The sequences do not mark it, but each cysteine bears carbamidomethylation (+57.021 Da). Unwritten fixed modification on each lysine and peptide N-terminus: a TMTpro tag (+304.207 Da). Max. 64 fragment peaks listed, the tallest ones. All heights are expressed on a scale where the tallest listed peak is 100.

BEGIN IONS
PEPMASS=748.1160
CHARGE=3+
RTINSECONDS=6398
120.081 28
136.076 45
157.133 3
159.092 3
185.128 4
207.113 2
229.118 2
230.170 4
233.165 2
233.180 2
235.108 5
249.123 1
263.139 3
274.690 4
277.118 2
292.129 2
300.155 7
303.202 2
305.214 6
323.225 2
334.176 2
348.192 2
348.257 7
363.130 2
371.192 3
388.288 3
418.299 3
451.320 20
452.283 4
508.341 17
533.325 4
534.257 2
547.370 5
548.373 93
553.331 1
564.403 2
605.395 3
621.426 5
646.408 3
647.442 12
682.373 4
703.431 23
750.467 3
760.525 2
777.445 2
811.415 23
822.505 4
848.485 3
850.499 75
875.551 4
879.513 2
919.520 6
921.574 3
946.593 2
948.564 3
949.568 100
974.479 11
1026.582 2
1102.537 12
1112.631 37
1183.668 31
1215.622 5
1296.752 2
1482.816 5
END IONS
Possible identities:
#1 LDLGFVYALADLVPK (prob. 99%)
Precursor mass error: -0.4 ppm
Share of listed intensity explained: 78%
Cleavages seen: 14 of 14
Order taken from the database: none
Identified fragments: y1 = 451.320 | y2 = 548.373 | y2++ = 274.690 | y3 = 647.442 | y4 = 760.525 | y5 = 875.551 | y6 = 946.593 | b1 = 418.299 | b2 = 533.325 | b3 = 646.408 | b4 = 703.431 | b5 = 850.499 | b6 = 949.568 | b7 = 1112.631 | b8 = 1183.668 | b9 = 1296.752 | b11 = 1482.816 | a5 = 822.505 | a6 = 921.574 | internal-AL-CO = 157.133 | internal-AL = 185.128 | internal-YA-CO = 207.113 | internal-DL = 229.118 | internal-YA = 235.108 | internal-VY = 263.139 | internal-LAD = 300.155 | internal-VYA = 334.176 | internal-YAL = 348.192 | internal-ALAD = 371.192 | imm(F) = 120.081 | imm(Y) = 136.076 | whole tag = 305.214

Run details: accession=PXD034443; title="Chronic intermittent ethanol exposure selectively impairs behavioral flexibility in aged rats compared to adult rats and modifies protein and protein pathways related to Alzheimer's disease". Biological source: Rattus norvegicus. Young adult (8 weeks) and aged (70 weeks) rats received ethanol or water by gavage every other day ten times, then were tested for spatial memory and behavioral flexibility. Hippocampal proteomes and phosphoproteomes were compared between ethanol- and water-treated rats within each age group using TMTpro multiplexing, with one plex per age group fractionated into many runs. Conditions of this sample: material: hippocampus; time: young adult (8 weeks old at start); tmt mix: ethanol gavage and water gavage rats; fraction: 23. Peptides were generated by digestion with trypsin. The mass spectrometer was Q Exactive HF.